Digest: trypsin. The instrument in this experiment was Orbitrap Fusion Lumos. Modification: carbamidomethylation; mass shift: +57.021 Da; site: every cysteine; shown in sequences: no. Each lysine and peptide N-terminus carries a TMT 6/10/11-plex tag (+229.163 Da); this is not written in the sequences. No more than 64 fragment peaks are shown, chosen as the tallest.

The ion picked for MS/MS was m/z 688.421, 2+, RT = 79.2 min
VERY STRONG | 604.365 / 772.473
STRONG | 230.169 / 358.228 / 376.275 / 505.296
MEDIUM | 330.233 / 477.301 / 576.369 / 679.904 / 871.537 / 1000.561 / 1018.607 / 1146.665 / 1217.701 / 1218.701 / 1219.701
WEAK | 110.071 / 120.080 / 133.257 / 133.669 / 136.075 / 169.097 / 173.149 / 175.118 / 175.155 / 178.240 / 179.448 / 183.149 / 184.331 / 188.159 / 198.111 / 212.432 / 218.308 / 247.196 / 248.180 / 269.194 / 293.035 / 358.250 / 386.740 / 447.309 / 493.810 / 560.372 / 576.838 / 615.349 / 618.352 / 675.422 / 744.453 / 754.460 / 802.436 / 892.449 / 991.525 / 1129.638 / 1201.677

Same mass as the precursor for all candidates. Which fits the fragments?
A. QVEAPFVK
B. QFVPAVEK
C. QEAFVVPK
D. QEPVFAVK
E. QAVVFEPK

Select B (QFVPAVEK).

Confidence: 99%
Peaks accounted for:
772.47 → y5
604.37 → b3
505.30 → b2
230.17 → tag ion
358.23 → b1
376.28 → y1
1018.61 → y7
576.37 → a3
477.30 → a2
330.23 → a1
679.90 → prec-NH3 2+
1000.56 → b7
675.42 → y4
386.74 → y5 2+
120.08 → Imm-F
754.46 → y5-H2O
169.10 → int. PA